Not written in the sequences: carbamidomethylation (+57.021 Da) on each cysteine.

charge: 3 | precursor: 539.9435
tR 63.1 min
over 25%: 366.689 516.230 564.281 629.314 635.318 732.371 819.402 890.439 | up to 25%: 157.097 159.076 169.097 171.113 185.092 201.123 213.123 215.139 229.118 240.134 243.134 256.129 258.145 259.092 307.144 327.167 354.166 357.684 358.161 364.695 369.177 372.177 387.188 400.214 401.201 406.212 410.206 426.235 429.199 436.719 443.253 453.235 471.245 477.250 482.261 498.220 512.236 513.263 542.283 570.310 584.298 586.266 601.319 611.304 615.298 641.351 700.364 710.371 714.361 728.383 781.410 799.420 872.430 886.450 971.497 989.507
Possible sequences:
1. SAVEEIVASPASAVCK, near certain, 99%
Monoisotopic mass: 1616.8080 Da | Error: +0.4 ppm | Bonds covered: 13 of 15 | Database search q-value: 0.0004 | Precursor neutral mass: 1616.809 Da | Order not shown by the fragments: S1-A2, C15-K16
Peak assignments:
ion	m/z
y7	732.371
y7++	366.689
y5	564.281
b6	629.314
y9	890.439
y6	635.318
y8	819.402
b5	516.230
y2	307.144
b2	159.076
b7	728.383
y8++	410.206
b6-H2O	611.304
y3	406.212
VEE internal	358.161
b3	258.145
EE internal	259.092
y4	477.250
EEI internal	372.177
y10	989.507
b5-H2O	498.220
y9-H2O	872.430
VEEI internal	471.245
VE internal	229.118
ASPA internal	327.167
b8	799.420
PA internal	169.097
PASAV internal	426.235
b4	387.188
a6	601.319
b7-H2O	710.371
y7-H2O++	357.684
y10-H2O	971.497
ASP internal	256.129
y8-H2O++	401.201
EEI-H2O internal	354.166
y9-H2O++	436.719
b4-H2O	369.177
AVEE internal	429.199
AV internal	171.113
y7-H2O	714.361
PASAVC internal	586.266
EI internal	243.134
SP internal	185.092
VE-CO internal	201.123
SP-CO internal	157.097
b3-H2O	240.134
EI-CO internal	215.139
b9	886.450
b8-H2O	781.410

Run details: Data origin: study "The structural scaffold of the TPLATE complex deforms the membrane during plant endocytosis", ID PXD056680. Organism of origin: Arabidopsis thaliana. The digesting enzyme was trypsin.